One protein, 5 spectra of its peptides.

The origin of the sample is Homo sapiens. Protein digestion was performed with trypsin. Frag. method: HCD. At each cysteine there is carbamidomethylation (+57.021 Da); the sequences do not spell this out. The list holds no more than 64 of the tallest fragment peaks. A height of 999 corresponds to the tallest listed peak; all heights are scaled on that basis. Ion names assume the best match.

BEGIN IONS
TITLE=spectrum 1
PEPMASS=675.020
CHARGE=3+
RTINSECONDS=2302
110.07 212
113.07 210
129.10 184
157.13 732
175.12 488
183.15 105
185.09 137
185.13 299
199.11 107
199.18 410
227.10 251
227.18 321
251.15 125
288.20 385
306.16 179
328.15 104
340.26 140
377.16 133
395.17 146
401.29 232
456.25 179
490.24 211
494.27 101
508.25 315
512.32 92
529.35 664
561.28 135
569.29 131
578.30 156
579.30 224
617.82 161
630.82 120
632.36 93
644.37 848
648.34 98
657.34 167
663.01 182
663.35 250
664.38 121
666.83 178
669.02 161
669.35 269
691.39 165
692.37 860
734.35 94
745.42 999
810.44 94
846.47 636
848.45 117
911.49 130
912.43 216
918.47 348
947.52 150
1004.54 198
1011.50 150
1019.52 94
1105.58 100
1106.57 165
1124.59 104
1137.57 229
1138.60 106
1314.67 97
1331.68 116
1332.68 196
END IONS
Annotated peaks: 110.07 is immonium H | 175.12 is y1 | 199.11 is PE-CO internal | 199.18 is LL-CO internal | 227.10 is PE internal | 227.18 is LL internal | 251.15 is HL internal | 288.20 is y2 | 328.15 is PET internal | 401.29 is y3 | 512.32 is y4-NH3 | 529.35 is y4 | 561.28 is b5-H2O | 617.82 is y11++ | 630.82 is b12-H2O++ | 644.37 is y5 | 657.34 is y12-H2O++ | 664.38 is a6 | 669.02 is p-H2O+++ | 669.35 is p-H2O+++ isotope | 692.37 is b6 | 745.42 is y6 | 846.47 is y7 | 918.47 is b8 | 947.52 is y8 | 1004.54 is y9 | 1019.52 is b9 | 1105.58 is y10 | 1314.67 is y12-NH3 | 1331.68 is y12
Proposed sequence: [Acetyl]-ALSQHLPETGTTTDQLLR - 0.99

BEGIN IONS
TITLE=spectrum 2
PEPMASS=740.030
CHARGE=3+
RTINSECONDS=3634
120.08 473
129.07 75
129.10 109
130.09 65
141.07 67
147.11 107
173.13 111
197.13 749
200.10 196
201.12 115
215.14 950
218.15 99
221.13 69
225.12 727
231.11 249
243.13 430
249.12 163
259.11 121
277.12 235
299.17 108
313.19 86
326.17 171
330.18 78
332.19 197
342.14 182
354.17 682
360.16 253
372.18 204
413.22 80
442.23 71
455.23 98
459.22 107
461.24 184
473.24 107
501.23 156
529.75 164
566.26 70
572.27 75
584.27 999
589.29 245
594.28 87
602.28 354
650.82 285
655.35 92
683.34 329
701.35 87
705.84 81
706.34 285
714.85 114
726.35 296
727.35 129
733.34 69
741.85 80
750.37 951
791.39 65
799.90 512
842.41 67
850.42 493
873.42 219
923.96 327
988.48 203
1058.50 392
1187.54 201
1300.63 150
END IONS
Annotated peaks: 120.08 is immonium F | 129.10 is y1-H2O | 130.09 is y1-NH3 | 147.11 is y1 | 200.10 is AQ internal | 201.12 is y2-NH3 | 215.14 is a2 | 218.15 is y2 | 221.13 is FT-CO internal | 225.12 is b2-H2O | 231.11 is FT-H2O internal | 243.13 is b2 | 249.12 is FT internal | 259.11 is EF-H2O internal | 277.12 is EF internal | 299.17 is VAQ internal | 313.19 is AQL internal | 332.19 is y3 | 354.17 is b3-H2O | 372.18 is b3 | 442.23 is AQLE internal | 461.24 is y4 | 529.75 is y9++ | 572.27 is y5-NH3 | 589.29 is y5 | 594.28 is y10++ | 602.28 is b5-H2O | 650.82 is y11++ | 701.35 is b6-H2O | 705.84 is y12-H2O++ | 706.34 is y12-NH3++ | 714.85 is y12++ | 726.35 is y6 | 741.85 is y13-NH3++ | 750.37 is y13++ | 791.39 is y14-NH3++ | 799.90 is y14++ | 850.42 is y15++ | 873.42 is y7 | 923.96 is y16++ | 988.48 is y17++ | 1058.50 is y9 | 1187.54 is y10 | 1300.63 is y11
Proposed sequence: ELEFTVAQLEGQFHQENAK - 0.99

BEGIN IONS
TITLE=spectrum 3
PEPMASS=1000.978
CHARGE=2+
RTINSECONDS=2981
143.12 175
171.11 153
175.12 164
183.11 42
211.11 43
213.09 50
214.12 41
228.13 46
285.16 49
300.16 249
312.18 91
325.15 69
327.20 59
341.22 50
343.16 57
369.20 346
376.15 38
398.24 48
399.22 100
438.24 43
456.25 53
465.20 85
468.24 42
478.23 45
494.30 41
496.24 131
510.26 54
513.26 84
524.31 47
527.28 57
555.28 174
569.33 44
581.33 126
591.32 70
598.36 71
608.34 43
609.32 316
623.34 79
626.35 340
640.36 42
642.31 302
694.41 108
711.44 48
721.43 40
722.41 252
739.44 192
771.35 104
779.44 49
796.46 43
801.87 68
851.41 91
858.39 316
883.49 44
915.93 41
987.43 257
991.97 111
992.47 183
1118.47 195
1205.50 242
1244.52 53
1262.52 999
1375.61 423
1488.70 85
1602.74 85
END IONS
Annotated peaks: 143.12 is a2 | 171.11 is b2 | 175.12 is y1 | 214.12 is VN internal | 228.13 is NL internal | 300.16 is b3 | 312.18 is y2 | 325.15 is EVN-H2O internal | 327.20 is VNL internal | 341.22 is NLL internal | 343.16 is EVN internal | 369.20 is y3 | 398.24 is NLLG internal | 399.22 is b4 | 456.25 is IEVN internal | 496.24 is b5-NH3 | 513.26 is b5 | 555.28 is y4 | 598.36 is a6 | 608.34 is b6-H2O | 609.32 is b6-NH3 | 626.35 is b6 | 642.31 is y5 | 711.44 is a7 | 721.43 is b7-H2O | 722.41 is b7-NH3 | 739.44 is b7 | 771.35 is y6 | 779.44 is b8-NH3 | 796.46 is b8 | 801.87 is y14++ | 851.41 is y15++ | 858.39 is y7 | 883.49 is b9 | 915.93 is y16++ | 987.43 is y8 | 991.97 is p-H2O++ | 992.47 is p-NH3++ | 1118.47 is y9 | 1205.50 is y10 | 1244.52 is y11-H2O | 1262.52 is y11 | 1375.61 is y12 | 1488.70 is y13 | 1602.74 is y14
Proposed sequence: GIEVNLLGSMESESWGHR - 0.99

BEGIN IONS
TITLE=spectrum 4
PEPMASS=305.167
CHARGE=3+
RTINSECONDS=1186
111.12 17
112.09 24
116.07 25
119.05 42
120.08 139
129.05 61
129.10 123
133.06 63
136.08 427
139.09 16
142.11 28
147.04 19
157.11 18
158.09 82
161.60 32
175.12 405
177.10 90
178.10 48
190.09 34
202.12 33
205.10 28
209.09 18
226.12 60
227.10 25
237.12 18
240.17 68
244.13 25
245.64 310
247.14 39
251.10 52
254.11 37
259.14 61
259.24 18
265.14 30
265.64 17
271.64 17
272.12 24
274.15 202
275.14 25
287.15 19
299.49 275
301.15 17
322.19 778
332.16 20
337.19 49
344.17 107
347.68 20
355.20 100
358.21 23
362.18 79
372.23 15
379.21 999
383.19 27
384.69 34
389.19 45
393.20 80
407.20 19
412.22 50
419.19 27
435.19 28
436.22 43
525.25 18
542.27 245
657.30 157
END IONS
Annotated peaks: 112.09 is immonium R-NH3 | 120.08 is immonium F | 129.10 is b2++ | 136.08 is immonium Y | 157.11 is y1-H2O | 158.09 is y1-NH3 | 161.60 is y2++ | 175.12 is y1 | 177.10 is GF-CO internal | 178.10 is b3-NH3++ | 205.10 is GF internal | 240.17 is b2-NH3 | 244.13 is KD internal | 259.14 is b4-H2O++ | 271.64 is y4++ | 299.49 is p-NH3+++ | 322.19 is y2 | 355.20 is b3-NH3 | 372.23 is b3 | 379.21 is y3 | 384.69 is y6-NH3++ | 393.20 is y6++ | 407.20 is KDY internal | 525.25 is y4-NH3 | 542.27 is y4 | 657.30 is y5
Proposed sequence: KKDYGFR - 0.99

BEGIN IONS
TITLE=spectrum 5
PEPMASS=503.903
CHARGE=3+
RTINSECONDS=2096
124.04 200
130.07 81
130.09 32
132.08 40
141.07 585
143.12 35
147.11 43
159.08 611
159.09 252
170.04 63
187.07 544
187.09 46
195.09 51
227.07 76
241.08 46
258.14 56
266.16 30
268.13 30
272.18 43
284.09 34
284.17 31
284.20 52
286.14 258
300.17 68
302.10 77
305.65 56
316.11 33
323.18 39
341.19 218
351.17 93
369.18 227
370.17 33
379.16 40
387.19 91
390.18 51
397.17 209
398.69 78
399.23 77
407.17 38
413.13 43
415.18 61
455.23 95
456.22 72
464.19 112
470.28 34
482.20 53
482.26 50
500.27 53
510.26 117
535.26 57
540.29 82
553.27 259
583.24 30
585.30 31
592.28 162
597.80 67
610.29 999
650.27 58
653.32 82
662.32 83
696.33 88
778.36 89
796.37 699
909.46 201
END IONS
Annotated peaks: 130.09 is y1-NH3 | 147.11 is y1 | 159.08 is a2 | 159.09 is immonium W | 187.07 is b2 | 195.09 is GH internal | 266.16 is y2-H2O | 268.13 is y5-H2O++ | 272.18 is LW-CO internal | 284.09 is EN[Deamidated]G-H2O internal | 284.17 is y2 | 284.20 is GLL internal | 286.14 is N[Deamidated]GL internal | 300.17 is LW internal | 302.10 is EN[Deamidated]G internal | 305.65 is y6++ | 316.11 is b3 | 323.18 is y3-H2O | 341.19 is y3 | 390.18 is y7-NH3++ | 398.69 is y7++ | 407.17 is PDGH internal | 413.13 is b4-H2O | 415.18 is EN[Deamidated]GL internal | 455.23 is y8++ | 456.22 is y4 | 470.28 is GLLW internal | 535.26 is y5-H2O | 540.29 is y10++ | 553.27 is y5 | 583.24 is b6-H2O | 592.28 is y6-H2O | 597.80 is y11++ | 610.29 is y6 | 653.32 is y12-H2O++ | 662.32 is y12++ | 778.36 is y7-H2O | 796.37 is y7 | 909.46 is y8
Proposed sequence: GEEN[Deamidated]GLLWGPDGHK - 0.99

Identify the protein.
KN motif and ankyrin repeat domain-containing protein 4 (KANK4, Q5T7N3).

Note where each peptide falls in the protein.
ELEFTVAQLEGQFHQENAK (386-404), GIEVNLLGSMESESWGHR (431-448), GEENGLLWGPDGHK (449-462), KKDYGFR (647-653), ALSQHLPETGTTTDQLLR (757-774).

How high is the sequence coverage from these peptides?
8% of the protein: 76 of 995 residues.